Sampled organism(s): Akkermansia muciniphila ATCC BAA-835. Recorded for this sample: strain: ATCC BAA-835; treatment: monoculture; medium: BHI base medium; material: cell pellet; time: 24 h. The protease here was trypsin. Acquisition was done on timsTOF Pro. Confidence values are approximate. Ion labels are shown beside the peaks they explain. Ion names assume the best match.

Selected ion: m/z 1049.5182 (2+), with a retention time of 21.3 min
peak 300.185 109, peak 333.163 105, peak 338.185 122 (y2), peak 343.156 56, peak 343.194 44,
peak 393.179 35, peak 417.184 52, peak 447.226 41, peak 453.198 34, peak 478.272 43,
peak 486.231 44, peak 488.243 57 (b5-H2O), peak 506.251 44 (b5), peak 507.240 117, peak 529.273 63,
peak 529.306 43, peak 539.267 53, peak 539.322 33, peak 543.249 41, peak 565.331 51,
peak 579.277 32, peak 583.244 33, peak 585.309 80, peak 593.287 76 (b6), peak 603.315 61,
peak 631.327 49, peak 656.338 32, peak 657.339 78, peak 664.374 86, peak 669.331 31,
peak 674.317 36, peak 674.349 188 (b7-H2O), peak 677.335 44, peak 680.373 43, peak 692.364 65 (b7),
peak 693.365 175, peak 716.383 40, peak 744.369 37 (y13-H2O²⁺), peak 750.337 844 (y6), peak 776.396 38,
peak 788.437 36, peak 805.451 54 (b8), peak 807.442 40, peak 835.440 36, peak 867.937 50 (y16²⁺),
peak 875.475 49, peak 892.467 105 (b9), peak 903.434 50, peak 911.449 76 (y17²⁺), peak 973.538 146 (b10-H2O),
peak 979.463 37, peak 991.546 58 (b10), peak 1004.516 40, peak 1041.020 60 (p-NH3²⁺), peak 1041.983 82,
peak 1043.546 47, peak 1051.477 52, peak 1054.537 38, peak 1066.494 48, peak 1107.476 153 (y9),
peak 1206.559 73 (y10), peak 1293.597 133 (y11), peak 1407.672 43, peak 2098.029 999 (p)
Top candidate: YLSAASVISVEDIPAEDYR
Est. probability: 0.99
Elemental formula: C93H144N22O33; Error: -2.3 ppm; Share of listed intensity explained: 58%; Protein: Transcription termination factor Rho (rho, B2UR37); Taxon: Akkermansia muciniphila; Measured neutral mass: 2097.022 Da